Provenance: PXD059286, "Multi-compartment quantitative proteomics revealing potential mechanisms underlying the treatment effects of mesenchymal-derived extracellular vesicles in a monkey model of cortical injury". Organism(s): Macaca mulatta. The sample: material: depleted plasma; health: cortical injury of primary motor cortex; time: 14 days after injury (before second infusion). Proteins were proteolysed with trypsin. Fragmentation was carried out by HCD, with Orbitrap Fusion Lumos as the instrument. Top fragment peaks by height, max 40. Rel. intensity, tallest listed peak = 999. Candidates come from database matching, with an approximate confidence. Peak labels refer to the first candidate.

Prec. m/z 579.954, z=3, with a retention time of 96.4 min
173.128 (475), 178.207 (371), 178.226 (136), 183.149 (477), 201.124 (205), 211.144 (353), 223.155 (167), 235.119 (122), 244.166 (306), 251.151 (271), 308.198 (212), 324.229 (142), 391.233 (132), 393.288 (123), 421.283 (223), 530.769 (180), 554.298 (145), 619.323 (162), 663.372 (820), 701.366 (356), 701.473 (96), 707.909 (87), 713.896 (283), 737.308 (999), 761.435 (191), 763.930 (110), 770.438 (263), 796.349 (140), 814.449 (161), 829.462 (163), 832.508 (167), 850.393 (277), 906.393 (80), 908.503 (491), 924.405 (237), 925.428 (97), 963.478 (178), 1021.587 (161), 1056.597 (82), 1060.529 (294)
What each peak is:
244.166,y(2)
391.233,y(3)
554.298,y(4)
701.366,y(5)
814.449,y(6)
796.349,b(7)
924.405,b(8)
906.393,b(8)-H2O
Call: EAHLTEDQIFYFPK, probability 0.90
Molecular formula: C82H116N18O24
Explained intensity: 16%
Bond coverage: 6 of 13
Order not shown by the fragments: E1-D7, P13-K14